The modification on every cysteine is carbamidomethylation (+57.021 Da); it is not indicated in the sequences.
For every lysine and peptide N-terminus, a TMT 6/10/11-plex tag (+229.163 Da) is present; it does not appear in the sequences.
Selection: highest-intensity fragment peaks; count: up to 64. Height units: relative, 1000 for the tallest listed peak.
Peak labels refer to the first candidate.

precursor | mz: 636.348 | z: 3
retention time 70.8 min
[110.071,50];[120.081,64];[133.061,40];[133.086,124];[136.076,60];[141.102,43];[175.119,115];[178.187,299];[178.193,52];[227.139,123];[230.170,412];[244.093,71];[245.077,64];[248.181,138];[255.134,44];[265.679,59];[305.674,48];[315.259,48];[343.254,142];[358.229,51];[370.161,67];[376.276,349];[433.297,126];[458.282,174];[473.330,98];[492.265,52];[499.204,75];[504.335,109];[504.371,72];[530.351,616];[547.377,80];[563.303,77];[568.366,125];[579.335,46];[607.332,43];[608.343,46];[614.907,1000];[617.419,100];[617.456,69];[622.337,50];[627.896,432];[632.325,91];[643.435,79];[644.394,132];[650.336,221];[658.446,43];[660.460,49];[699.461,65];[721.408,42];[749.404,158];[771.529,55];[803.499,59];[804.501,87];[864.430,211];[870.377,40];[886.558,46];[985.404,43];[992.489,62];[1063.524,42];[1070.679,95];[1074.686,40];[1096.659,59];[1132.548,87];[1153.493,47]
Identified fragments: 376.276 -> y1; 433.297 -> y2; 530.351 -> y3; 265.679 -> y3²⁺; 644.394 -> y4; 458.282 -> y7²⁺; 492.265 -> b2; 563.303 -> b3; 650.336 -> b4; 749.404 -> b5; 864.430 -> b6; 992.489 -> b7; 1063.524 -> b8; 632.325 -> b4-H2O; 1132.548 -> b9-H2O; 622.337 -> a4; 721.408 -> a5; 120.081 -> Imm-F; 230.170 -> whole tag
Sequences that fit:
1. FDASVDQASINPGK (very strong)
Monoisotopic mass: 1906.0202 Da
Explained intensity: 39%
Backbone bonds with an ion: 11 of 13
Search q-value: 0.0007
Protein: Hexokinase-3 (HK3, P52790)
Protein positions: 731-744
Taxon: Homo sapiens
Neutral mass: 1906.022 Da
Order not shown by the fragments: F1-D2, S9-I10

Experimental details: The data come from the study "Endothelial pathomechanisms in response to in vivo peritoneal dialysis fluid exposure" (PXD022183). Sample from Homo sapiens. The protease used was trypsin. Precursors were fragmented using HCD; instrument: Q Exactive.